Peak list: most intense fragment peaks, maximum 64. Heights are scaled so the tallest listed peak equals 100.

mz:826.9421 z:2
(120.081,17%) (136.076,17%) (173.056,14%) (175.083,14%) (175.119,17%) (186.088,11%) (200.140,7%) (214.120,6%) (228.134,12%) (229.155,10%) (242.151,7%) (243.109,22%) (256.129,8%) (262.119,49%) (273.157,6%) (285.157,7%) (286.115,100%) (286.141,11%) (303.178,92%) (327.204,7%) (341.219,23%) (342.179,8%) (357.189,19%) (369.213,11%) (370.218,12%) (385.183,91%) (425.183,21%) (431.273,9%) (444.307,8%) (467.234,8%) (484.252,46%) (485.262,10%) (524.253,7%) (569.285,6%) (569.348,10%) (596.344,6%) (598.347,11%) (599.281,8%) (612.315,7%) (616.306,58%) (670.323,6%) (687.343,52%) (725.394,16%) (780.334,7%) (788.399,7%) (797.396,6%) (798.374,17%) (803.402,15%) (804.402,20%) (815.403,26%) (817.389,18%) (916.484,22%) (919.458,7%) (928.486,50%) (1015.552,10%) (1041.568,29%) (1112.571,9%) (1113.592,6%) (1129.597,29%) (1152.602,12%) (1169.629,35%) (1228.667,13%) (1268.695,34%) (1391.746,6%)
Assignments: 286.115 b3+, 303.178 y2+, 385.183 b4+, 616.306 y5+, 687.343 y6+, 928.486 y8+, 484.252 b5+, 1169.629 y10+, 1268.695 y11+, 1041.568 y9+, 815.403 y7+, 341.219 int. VQL, 357.189 a4+, 798.374 y7-NH3+, 175.119 y1+, 725.394 b7+, 1152.602 y10-NH3+, 228.134 int. QV, 186.088 int. GQ, 599.281 y5-NH3+, 612.315 b6+, 327.204 int. QVV, 285.157 int. GQV, 242.151 int. QL, 200.140 int. QV-CO, 797.396 y7-H2O+, 670.323 y6-NH3+
Ranking:
1. [+43.0058]-GGQVVQLLQAPTDQR: 0.99
Modifications: carbamylation on the N-terminus | Elemental formula: C69H117N23O24 | Monoisotopic mass: 1651.8642 Da | Protein match: Protein HIDE1 (HIDE1, A8MVS5) | Protein's organism: Homo sapiens | Measured neutral mass: 1651.870 Da | Residues whose order the peaks leave open: G1-Q3, P11-D13

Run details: The sample was taken from Homo sapiens. Sample details: clinical group: histologically normal; time: adult; material: monocytes; extract: basic reversed-phase peptide fractionation; method: basic reversed-phase fractionation, LTQ Orbitrap Elite; fraction: 26. Digestion of the proteins employed trypsin. The fragmentation method was HCD.